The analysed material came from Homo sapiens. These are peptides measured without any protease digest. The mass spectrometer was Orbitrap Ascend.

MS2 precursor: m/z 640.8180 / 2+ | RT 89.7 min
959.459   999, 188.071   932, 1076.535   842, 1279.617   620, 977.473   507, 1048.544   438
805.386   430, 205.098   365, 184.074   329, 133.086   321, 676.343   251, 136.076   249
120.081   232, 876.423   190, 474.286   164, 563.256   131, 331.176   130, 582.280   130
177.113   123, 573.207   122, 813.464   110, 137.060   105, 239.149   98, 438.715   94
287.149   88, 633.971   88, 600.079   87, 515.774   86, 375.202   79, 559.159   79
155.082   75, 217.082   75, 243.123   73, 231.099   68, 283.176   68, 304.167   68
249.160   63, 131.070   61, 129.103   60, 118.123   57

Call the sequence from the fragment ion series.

With m/z 640.8180 and charge 2+, the precursor has a neutral mass of 1279.621 Da.

b-ion series, N-terminus onward, starting at 1.007 (a proton):
b 563.256: +562.249 = residues not identified by this step
b 676.343: +113.087 = L/I
b 805.386: +129.043 = E
b 876.423: +71.037 = A
b 977.473: +101.050 = T
b 1076.535: +99.062 = V
Remainder from the last b ion to MH+ minus water: 186.08 = W

From these steps alone: {562.249}LEATVW. Mass does not tell L from I, so L stands for either.

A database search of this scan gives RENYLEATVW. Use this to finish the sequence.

RENY accounts for the 562.249 gap (calc. 562.250).
Whole peptide: calculated 1279.620 Da, measured 1279.621.

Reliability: secure
Ion assignments:
959.459,b8-H2O
1076.535,b9
977.473,b8
1048.544,a9
805.386,b6
205.098,y1
676.343,b5
136.076,immonium Y
876.423,b7
563.256,b4
438.715,b7 2+
304.167,y2